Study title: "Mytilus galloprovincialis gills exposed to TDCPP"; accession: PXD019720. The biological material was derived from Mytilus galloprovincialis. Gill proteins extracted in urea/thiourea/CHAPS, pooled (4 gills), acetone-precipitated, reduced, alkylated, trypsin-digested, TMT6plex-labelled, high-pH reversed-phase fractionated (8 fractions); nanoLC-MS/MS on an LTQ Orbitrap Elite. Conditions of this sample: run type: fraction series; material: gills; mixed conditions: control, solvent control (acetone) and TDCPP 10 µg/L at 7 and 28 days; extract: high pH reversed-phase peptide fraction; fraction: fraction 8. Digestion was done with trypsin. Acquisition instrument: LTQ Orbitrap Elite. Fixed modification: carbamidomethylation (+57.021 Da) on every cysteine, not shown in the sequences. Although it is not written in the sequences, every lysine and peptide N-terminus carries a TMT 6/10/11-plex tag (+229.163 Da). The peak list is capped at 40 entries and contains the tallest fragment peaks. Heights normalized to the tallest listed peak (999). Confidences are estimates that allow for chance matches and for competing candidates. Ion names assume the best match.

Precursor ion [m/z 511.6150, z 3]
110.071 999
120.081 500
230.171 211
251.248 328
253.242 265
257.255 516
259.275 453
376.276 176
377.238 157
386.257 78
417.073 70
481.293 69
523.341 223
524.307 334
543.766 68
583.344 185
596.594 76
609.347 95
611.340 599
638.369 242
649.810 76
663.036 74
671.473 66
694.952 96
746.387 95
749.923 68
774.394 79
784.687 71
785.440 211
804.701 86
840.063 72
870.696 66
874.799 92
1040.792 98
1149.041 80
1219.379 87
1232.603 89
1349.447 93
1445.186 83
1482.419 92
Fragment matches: 110.071 (imm(H)), 120.081 (imm(F)), 230.171 (intact tag), 376.276 (y1), 377.238 (b1), 523.341 (y2), 524.307 (b2), 583.344 (a3), 611.340 (b3), 638.369 (y3), 785.440 (y4)
Peptide call: FFSHFDFK
Certainty: firm
Could also be: none
Formula: C71[13C]8H107N13[15N]2O16 | Precursor mass error: +0.2 ppm | Matched intensity: 52% | Taxon: Mytilus galloprovincialis | Observed mass: 1531.823 Da